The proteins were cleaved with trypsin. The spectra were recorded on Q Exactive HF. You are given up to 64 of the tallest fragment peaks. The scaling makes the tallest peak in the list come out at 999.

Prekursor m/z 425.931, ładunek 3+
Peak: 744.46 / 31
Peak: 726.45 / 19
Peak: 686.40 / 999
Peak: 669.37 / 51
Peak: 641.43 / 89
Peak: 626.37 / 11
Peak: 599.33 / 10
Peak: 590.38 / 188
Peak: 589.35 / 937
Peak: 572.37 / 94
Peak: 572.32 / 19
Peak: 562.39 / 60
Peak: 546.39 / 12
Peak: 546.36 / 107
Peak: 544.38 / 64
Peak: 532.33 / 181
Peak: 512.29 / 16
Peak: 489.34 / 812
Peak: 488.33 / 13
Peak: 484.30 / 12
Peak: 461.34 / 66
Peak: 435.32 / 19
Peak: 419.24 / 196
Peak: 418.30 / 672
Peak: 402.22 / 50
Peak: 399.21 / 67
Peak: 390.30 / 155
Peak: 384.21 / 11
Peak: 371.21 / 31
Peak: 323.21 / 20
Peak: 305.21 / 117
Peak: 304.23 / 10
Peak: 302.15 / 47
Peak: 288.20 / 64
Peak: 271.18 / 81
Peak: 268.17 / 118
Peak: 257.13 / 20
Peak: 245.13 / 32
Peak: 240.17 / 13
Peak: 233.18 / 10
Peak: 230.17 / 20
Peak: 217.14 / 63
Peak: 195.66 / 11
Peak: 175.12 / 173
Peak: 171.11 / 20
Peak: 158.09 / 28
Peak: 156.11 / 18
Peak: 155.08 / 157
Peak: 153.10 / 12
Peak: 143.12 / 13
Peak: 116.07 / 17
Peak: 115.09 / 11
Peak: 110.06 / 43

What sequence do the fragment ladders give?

Precursor m/z 425.931, charge 3+, neutral mass 1274.771 Da.

The y-ion series, read from the C-terminus, with a start of 19.018 (water plus a proton):
y1 175.12: +156.10 = R
y2 288.20: +113.08 = L/I
y3 419.24: +131.04 = M
y4 532.33: +113.09 = L/I
y5 589.35: +57.02 = G
y6 686.40: +97.05 = P
Between the last y ion and the whole peptide (MH+): 589.38 = a gap, not read here

For the b series, read from the N-terminus and start from a proton (1.007):
b1 418.30: +417.29 = L/I with the terminal +304.21
b2 489.34: +71.04 = A
b3 590.38: +101.04 = T
b5 744.46: +154.08 = a gap that may be G + P (this step gives no order)

The peptide that matches is [+304.2071]-LATPGLMIR, with a calculated mass of 1274.771 Da. Telling L from I takes more than these masses.

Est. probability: 99%
Peak identities: 175.12 y1, 288.20 y2, 419.24 y3, 532.33 y4, 589.35 y5, 686.40 y6, 418.30 b1, 489.34 b2, 590.38 b3, 744.46 b5, 158.09 y1-NH3, 271.18 y2-NH3, 402.22 y3-NH3, 572.32 y5-NH3, 669.37 y6-NH3, 572.37 b3-H2O, 726.45 b5-H2O, 390.30 a1, 461.34 a2, 562.39 a3, 143.12 internal-GL-CO, 155.08 internal-PG, 171.11 internal-GL, 217.14 internal-LM-CO, 245.13 internal-LM, 268.17 internal-PGL, 302.15 internal-GLM, 399.21 internal-PGLM, 512.29 internal-PGLMI, 305.21 tag ion